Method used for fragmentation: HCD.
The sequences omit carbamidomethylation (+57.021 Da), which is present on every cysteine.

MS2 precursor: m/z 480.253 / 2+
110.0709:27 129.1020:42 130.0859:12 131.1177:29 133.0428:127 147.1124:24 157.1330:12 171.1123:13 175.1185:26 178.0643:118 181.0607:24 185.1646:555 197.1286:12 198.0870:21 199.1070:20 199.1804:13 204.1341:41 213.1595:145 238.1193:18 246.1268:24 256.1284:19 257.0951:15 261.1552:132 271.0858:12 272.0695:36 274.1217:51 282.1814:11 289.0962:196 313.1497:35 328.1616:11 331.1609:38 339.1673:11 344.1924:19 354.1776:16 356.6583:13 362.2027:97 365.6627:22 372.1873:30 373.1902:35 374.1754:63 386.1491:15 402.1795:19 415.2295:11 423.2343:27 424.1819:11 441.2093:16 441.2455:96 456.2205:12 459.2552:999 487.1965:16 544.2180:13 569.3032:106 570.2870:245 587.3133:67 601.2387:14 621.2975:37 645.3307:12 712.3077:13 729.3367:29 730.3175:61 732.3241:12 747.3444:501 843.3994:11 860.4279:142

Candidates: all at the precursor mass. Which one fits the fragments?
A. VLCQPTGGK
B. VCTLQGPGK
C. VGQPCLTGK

Pick A, VLCQPTGGK. Compare the matched b and y ions: 11 for A, 3 for B and 3 for C.

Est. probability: 99%
Annotation: y1-H2O at 129.1020 | y1-NH3 at 130.0859 | imm C(cam) at 133.0428 | y1 at 147.1124 | int. PT-CO at 171.1123 | a2 at 185.1646 | int. PT at 199.1070 | y2 at 204.1341 | b2 at 213.1595 | int. PTG-H2O at 238.1193 | int. LC-CO at 246.1268 | int. PTG at 256.1284 | y3 at 261.1552 | int. LC at 274.1217 | int. CQ at 289.0962 | int. PTGG at 313.1497 | y4-H2O at 344.1924 | y4 at 362.2027 | y7-NH3++ at 365.6627 | b3 at 373.1902 | y7++ at 374.1754 | int. CQP at 386.1491 | int. LCQ at 402.1795 | y5-H2O at 441.2455 | y5 at 459.2552 | int. CQPT at 487.1965 | y6-H2O at 569.3032 | y6-NH3 at 570.2870 | y6 at 587.3133 | y7-H2O at 729.3367 | y7-NH3 at 730.3175 | y7 at 747.3444 | y8-NH3 at 843.3994 | y8 at 860.4279